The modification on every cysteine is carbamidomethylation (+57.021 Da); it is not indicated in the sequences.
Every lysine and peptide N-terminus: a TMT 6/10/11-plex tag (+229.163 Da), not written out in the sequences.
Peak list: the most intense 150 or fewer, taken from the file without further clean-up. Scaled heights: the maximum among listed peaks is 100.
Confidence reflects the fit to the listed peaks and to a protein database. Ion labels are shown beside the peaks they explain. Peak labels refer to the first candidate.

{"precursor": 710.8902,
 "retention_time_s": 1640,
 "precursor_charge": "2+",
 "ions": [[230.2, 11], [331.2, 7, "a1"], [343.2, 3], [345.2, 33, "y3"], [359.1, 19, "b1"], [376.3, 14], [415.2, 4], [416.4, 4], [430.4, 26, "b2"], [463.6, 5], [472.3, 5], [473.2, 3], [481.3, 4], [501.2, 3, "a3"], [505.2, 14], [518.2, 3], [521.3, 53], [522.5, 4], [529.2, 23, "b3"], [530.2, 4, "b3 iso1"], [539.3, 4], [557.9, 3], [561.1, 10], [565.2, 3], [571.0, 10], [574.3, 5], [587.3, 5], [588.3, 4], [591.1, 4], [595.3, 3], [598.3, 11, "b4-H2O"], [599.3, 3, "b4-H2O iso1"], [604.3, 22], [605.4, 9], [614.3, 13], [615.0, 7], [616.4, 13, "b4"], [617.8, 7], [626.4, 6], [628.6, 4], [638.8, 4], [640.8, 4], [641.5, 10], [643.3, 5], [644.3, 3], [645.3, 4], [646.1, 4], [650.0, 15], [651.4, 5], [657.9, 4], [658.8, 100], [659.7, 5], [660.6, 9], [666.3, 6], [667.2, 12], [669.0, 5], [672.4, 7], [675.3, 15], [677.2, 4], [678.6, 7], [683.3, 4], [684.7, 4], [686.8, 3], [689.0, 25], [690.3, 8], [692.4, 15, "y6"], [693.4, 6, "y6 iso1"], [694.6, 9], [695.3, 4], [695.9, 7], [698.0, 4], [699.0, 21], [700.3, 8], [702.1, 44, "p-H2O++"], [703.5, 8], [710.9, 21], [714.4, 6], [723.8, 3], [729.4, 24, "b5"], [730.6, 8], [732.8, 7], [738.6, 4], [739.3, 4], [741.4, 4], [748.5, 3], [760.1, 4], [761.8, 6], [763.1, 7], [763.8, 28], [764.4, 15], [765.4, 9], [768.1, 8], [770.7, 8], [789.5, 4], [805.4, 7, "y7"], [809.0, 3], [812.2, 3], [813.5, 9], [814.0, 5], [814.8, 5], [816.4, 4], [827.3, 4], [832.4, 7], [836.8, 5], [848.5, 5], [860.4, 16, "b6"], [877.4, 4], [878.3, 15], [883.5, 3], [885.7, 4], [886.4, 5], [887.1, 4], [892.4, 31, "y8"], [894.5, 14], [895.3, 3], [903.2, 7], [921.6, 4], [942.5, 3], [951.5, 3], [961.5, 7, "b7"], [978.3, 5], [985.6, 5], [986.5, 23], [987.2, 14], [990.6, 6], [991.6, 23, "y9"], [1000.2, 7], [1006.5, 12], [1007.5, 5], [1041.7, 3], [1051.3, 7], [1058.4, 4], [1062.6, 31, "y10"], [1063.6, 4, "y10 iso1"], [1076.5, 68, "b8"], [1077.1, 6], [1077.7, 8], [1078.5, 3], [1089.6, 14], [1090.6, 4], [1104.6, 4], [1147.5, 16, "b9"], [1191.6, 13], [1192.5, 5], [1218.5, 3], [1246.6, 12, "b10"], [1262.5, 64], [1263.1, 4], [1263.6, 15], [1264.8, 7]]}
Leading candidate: EAVSIMTDAVR (almost certain, 99%)
Modifications: only the fixed ones; Error: +4.5 ppm; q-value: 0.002; Protein's organism: Escherichia coli; Measured neutral mass: 1419.766 Da; Termini: one end was not made by the enzyme; Residues whose order the peaks leave open: none

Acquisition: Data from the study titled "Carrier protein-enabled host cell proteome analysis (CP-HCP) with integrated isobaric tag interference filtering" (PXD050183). Sampled organism(s): Escherichia coli. Sample conditions: strain: DH5-alpha; material: cell lysate digest; medium: LB broth. Proteins were digested with trypsin. Setup: Orbitrap Fusion, CID. Fragment tolerance: 0.5 m/z.